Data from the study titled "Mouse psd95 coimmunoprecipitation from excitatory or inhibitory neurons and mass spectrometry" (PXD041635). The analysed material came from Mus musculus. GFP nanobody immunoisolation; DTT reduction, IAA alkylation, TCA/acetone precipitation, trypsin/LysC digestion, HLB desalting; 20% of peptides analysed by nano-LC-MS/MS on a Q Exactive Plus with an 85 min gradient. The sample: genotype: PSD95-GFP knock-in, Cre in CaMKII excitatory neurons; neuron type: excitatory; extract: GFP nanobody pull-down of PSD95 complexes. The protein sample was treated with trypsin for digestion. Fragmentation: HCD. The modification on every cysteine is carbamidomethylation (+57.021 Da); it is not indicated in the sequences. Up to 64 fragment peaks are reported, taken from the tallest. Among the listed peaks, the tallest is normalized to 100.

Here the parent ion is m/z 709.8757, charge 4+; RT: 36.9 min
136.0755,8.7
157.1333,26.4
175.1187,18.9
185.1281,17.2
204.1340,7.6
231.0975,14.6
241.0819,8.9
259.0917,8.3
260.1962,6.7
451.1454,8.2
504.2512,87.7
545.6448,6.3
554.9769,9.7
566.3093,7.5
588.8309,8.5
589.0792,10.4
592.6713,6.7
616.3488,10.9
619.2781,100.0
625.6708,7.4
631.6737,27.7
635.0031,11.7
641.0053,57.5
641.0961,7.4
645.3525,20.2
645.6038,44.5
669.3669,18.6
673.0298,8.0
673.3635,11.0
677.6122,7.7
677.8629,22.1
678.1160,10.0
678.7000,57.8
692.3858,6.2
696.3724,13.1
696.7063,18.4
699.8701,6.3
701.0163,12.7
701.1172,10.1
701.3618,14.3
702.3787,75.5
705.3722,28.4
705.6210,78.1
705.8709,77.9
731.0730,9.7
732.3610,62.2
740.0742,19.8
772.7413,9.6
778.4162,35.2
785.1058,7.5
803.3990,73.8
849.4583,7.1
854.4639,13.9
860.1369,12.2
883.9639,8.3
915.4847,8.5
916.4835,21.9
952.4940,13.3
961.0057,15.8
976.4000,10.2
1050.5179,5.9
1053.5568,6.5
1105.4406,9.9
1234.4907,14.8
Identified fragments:
157.13,internal LA-CO
175.12,y1
185.13,internal LA
231.10,a2
241.08,b2-H2O
259.09,b2
504.25,y5
566.31,b14+++
619.28,y6
641.01,b16+++
645.35,y23++++
645.60,y23++++ isotope
677.61,y24++++
677.86,y24++++ isotope
678.12,y24++++ 2nd isotope
678.70,b17+++
702.38,b18+++
705.37,precursor-H2O++++
705.62,precursor-NH3++++
705.87,precursor-NH3++++ isotope
732.36,y7
740.07,b19+++
778.42,b20+++
803.40,y8
860.14,y23+++
883.96,b15-NH3++
915.48,y17++
916.48,y9
952.49,b16-NH3++
961.01,b16++
Top hit: EEPELRPRPPRPLESHLAIN[+0.9840]GSANR (90%)
Elemental formula: C121H198N40O39; Mass error: -0.1 ppm; Bonds covered: 10 of 24; Species: Mus musculus; Measured neutral mass: 2835.474 Da